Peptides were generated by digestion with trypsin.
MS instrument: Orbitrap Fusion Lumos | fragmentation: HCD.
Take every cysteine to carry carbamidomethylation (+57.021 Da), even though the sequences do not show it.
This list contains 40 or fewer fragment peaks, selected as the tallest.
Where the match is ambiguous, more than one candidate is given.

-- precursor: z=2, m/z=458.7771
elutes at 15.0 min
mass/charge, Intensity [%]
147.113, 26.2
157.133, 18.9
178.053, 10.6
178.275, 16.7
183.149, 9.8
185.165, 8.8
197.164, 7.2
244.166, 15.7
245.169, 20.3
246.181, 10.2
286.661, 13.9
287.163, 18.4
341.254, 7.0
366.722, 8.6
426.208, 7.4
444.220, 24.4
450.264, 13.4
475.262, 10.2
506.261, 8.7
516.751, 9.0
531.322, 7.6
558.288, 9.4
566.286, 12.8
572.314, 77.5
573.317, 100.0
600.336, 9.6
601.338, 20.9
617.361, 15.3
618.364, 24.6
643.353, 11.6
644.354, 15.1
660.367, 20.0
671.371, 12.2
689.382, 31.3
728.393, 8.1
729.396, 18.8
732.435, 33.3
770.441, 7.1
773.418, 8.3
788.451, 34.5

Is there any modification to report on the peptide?
Modifications to report: none.

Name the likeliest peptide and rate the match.
KVENSIVK
P(correct): 99%
Not ruled out: none in contention

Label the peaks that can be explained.
788.451 (y7) | 689.382 (y6) | 147.113 (y1) | 450.264 (precursor-NH3 2+) | 671.371 (b6) | 246.181 (y2) | 558.288 (b5) | 770.441 (b7)
Looks chimeric with: KLVGSDQAPGRDK, 3+, precursor 457.58. Ions: 341.254 (b3) | 475.262 (y4) | 572.314 (y5) | 600.336 (b6) | 643.353 (y6) | 728.393 (b7)